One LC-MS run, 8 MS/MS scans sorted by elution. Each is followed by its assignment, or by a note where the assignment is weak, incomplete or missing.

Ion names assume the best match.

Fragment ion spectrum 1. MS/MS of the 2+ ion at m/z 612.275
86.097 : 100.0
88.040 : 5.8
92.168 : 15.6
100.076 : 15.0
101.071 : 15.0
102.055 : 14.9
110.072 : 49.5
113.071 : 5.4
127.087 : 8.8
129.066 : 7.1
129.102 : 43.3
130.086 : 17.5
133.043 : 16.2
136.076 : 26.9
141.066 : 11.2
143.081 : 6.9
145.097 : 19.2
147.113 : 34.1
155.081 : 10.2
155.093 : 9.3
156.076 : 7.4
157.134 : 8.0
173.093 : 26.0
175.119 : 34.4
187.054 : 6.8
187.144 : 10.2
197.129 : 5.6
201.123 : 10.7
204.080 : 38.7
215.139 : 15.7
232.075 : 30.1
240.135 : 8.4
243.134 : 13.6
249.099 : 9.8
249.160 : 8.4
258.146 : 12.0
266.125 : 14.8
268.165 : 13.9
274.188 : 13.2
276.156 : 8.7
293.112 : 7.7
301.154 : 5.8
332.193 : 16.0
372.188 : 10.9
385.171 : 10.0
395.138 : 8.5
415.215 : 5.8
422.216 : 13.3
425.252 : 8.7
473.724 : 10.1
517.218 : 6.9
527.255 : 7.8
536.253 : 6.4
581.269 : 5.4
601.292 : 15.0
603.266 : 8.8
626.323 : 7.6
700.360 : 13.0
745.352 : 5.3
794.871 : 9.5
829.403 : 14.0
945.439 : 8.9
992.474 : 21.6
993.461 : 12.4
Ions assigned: 147.113 [y1], 301.154 [y3], 372.188 [y4], 601.292 [y6], 700.360 [y7], 829.403 [y8], 992.474 [y9], 232.075 [b2], 395.138 [b3], 129.102 [y1-H2O], 130.086 [y1-NH3], 133.043 [a1], 204.080 [a2], 603.266 [parent-H2O(2+)], 101.071 [Imm-Q], 102.055 [Imm-E], 136.076 [Imm-Y]
Proposed peptide: C[Carbamidomethyl]AYEVTQAN[Ammonia-loss]GK
Assignment confidence: medium, 70%
Other possibilities: other - very low, 30%

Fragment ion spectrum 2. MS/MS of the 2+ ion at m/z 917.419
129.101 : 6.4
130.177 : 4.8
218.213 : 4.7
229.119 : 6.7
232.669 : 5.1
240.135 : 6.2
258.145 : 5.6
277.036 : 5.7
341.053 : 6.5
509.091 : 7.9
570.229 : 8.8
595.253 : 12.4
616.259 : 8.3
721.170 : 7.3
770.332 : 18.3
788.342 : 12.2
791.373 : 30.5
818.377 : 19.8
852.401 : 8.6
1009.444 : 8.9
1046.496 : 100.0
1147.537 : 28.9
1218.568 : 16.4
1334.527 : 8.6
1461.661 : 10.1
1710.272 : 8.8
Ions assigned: 595.253 [y6], 791.373 [y8], 1046.496 [y11], 1147.537 [y12], 1218.568 [y13], 1461.661 [y16], 229.119 [b2], 616.259 [b7], 788.342 [b9], 129.101 [y1-H2O], 770.332 [b9-H2O], 258.145 [a3]
Proposed peptide: VEGSN[Deamidated]GAATPSAPVC[Carbamidomethyl]GSGSK
Assignment confidence: fairly high, 85%
Other possibilities: other - very low, 15%
Modifications: deamidation on N5 and carbamidomethylation on C15
Theoretical neutral mass: 1832.8211 Da
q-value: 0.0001

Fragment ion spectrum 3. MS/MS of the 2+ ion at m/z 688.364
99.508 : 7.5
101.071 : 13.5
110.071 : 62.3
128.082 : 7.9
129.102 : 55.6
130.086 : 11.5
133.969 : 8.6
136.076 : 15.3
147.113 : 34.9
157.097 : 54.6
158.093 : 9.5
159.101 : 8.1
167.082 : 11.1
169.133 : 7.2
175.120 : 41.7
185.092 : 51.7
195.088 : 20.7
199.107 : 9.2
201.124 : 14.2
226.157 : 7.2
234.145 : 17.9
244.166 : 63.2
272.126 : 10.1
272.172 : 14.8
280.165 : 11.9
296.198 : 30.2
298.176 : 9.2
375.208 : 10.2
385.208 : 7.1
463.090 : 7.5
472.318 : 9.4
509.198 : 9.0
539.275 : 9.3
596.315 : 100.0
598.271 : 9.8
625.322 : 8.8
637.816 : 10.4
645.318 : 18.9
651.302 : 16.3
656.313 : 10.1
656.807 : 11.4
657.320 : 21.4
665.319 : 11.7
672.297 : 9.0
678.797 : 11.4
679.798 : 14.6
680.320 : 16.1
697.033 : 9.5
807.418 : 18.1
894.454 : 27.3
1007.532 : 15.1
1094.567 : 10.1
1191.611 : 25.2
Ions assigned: 147.113 [y1], 234.145 [y2], 807.418 [y8], 894.454 [y9], 1007.532 [y10], 1094.567 [y11], 1191.611 [y12], 596.315 [y12(2+)], 185.092 [b2], 656.313 [b7], 129.102 [y1-H2O], 130.086 [y1-NH3], 539.275 [y11-NH3(2+)], 167.082 [b2-H2O], 157.097 [a2], 272.126 [internal-SPS], 280.165 [internal-PSL-H2O], 298.176 [internal-PSL], 385.208 [internal-SPSL], 101.071 [Imm-Q]
Proposed peptide: PSPSLSSTQSAVSK
Assignment confidence: high, 99%
Other possibilities: none found
Modifications: none
Theoretical neutral mass: 1374.6991 Da
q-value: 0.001
Specificity: one end was not made by the enzyme

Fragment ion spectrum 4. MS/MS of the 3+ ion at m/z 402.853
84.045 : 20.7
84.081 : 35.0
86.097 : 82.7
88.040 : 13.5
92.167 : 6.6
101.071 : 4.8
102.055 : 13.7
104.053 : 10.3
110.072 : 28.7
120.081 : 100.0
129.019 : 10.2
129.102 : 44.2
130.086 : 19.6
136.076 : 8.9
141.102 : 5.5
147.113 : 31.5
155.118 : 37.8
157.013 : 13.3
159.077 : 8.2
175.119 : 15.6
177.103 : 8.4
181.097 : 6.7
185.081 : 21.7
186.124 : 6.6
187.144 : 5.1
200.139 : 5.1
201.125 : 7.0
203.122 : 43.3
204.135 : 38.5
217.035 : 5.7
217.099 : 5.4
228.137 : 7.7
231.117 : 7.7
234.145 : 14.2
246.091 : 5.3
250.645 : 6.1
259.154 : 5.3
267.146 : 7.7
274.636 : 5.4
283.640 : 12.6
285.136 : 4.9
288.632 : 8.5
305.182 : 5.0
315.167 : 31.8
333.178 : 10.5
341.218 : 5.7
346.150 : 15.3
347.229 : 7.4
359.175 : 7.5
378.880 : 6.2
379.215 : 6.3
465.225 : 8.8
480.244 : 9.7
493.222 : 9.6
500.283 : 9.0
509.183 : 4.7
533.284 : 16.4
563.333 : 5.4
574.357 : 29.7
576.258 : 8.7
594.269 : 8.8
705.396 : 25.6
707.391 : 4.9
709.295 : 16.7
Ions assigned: 147.113 [y1], 204.135 [y2], 333.178 [y3], 480.244 [y4], 129.102 [y1-H2O], 130.086 [y1-NH3], 186.124 [y2-H2O], 315.167 [y3-H2O], 346.150 [b3-H2O], 493.222 [b4-H2O], 594.269 [b5-H2O], 709.295 [b6-H2O], 102.055 [a1], 84.045 [Imm-E-H2O], 84.081 [Imm-K-NH3], 88.040 [Imm-D], 110.072 [Imm-H], 120.081 [Imm-F]
Proposed peptide: EPHFTDFEGK
Assignment confidence: fairly high, 90%
Other possibilities: none found
Modifications: none
Theoretical neutral mass: 1205.5353 Da

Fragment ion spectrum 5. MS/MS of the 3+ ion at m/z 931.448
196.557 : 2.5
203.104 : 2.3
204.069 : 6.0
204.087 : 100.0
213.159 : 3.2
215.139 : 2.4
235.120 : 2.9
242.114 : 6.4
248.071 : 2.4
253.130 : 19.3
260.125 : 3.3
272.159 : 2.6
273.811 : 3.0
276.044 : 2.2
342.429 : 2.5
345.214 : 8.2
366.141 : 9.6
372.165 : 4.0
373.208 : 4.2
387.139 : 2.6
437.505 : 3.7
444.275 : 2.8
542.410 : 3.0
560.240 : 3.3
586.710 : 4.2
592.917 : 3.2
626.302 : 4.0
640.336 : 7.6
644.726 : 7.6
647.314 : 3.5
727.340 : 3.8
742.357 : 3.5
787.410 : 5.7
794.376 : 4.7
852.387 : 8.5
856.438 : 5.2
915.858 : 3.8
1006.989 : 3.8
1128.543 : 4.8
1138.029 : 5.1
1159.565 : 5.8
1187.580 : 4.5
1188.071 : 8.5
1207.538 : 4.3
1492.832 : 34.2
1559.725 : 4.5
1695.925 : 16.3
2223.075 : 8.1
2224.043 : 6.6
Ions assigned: none
Proposed peptide: not identified

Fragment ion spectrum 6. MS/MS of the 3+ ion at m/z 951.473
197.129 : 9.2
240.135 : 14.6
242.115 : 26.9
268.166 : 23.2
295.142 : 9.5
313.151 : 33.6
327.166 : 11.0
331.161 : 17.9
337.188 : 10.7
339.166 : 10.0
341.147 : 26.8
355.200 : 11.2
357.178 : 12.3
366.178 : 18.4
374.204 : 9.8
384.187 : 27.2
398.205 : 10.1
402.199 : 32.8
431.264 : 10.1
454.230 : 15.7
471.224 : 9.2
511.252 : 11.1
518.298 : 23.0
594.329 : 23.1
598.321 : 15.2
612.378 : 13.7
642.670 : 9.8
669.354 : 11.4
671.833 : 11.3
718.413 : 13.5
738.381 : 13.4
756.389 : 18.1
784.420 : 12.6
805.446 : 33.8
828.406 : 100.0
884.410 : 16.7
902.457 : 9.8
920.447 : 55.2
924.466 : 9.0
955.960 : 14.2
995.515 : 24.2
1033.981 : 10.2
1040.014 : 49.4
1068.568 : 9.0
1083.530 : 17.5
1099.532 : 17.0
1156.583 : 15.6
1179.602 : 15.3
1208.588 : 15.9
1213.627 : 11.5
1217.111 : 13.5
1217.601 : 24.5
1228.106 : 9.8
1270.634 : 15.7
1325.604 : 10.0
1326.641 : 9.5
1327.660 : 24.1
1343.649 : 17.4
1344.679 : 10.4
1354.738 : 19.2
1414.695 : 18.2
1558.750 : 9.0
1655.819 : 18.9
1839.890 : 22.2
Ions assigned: 398.205 [y6(2+)], 924.466 [y7], 671.833 [y11(2+)], 1839.890 [y16], 920.447 [y16(2+)], 955.960 [y17(2+)], 327.166 [b3], 1270.634 [b23(2+)], 1343.649 [b24-NH3(2+)]
Proposed peptide: TPQERAQQAGDPDLAAYLESRQNYK isolated at M+3
Assignment confidence: very low, 30%
Other possibilities: TPQERAQQ[Deamidated]AGDPDLAAYLESRQNYK isolated at M+2 - very low, 10%; TPQERAQ[Deamidated]QAGDPDLAAYLESRQNYK isolated at M+2 - very low, 10%; other - low, 50%
The extra dalton could be deamidation or an isotope peak.

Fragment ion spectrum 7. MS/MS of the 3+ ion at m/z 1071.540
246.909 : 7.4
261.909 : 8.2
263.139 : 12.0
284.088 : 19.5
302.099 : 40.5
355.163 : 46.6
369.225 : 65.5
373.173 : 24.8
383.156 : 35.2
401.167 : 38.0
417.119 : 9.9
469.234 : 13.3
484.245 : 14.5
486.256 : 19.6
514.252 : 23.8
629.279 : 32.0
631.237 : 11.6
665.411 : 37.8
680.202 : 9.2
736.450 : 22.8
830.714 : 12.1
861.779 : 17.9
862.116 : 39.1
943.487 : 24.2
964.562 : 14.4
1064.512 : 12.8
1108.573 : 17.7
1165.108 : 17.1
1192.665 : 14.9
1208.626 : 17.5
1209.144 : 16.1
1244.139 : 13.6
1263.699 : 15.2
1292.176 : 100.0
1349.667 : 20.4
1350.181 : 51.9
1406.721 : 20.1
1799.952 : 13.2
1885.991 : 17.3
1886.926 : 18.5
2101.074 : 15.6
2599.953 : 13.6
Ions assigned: none
Proposed peptide: no peptide assigned

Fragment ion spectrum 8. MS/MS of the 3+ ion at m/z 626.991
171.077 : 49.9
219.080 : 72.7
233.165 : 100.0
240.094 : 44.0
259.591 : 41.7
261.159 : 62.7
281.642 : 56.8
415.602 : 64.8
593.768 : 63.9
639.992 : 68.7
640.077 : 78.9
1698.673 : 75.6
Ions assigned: none
Proposed peptide: unassigned

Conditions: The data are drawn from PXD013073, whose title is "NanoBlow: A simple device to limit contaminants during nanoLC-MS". The sample under study is from Mus musculus. Sample details: material: brain tryptic digest; dose: 100 ng peptide injected. The proteins were cleaved with trypsin. Recorded with HCD fragmentation (instrument: Q Exactive).